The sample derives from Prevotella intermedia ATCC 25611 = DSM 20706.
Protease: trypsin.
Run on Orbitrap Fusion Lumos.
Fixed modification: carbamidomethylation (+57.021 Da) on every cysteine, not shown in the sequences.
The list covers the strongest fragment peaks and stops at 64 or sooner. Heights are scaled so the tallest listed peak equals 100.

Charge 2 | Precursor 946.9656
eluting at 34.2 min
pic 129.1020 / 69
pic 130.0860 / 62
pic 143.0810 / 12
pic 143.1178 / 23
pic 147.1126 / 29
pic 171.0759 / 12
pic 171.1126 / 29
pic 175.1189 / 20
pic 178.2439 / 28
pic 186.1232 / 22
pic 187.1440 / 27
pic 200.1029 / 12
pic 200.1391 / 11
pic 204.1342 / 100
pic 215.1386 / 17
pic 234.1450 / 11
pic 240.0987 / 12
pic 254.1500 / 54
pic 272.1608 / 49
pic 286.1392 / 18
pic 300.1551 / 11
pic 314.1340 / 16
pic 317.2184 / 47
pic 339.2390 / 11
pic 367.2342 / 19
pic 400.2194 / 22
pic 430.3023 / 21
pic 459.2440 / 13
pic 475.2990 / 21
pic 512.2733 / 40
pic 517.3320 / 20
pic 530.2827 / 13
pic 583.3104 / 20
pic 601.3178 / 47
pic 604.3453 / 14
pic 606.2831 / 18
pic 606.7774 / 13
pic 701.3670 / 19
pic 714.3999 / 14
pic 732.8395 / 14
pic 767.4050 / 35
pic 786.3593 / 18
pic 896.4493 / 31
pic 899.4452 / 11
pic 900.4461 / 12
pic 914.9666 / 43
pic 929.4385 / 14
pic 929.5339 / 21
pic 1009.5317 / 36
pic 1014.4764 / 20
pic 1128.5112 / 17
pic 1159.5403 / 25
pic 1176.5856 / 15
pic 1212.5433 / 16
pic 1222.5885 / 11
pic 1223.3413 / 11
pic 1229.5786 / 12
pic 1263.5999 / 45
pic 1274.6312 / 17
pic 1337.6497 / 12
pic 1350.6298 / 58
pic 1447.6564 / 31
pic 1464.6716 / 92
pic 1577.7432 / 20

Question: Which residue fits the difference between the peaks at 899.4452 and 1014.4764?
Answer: The match is aspartate (D): gap 115.0312, residue mass 115.0269.

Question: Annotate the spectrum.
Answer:
| m/z | ion |
|---|---|
| 129.10 | y1-H2O |
| 130.09 | y1-NH3 |
| 143.08 | b2 |
| 147.11 | y1 |
| 186.12 | y2-H2O |
| 204.13 | y2 |
| 286.14 | int(EGV) |
| 317.22 | y3 |
| 400.22 | int(GVKD) |
| 430.30 | y4 |
| 517.33 | y5 |
| 606.28 | b12-H2O++ |
| 606.78 | b12-NH3++ |
| 786.36 | b8 |
| 899.45 | b9 |
| 900.45 | b9 isotope |
| 914.97 | parent-CH4SO++ |
| 1014.48 | b10 |
| 1128.51 | b11 |
| 1212.54 | b12-NH3 |
| 1222.59 | y11 |
| 1229.58 | b12 |

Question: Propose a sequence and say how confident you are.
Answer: {"AAEGVKDDLDNTM(ox)SLLGK": "99%"}

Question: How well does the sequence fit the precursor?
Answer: Theory gives m/z 946.9671; the error is then -1.6 ppm.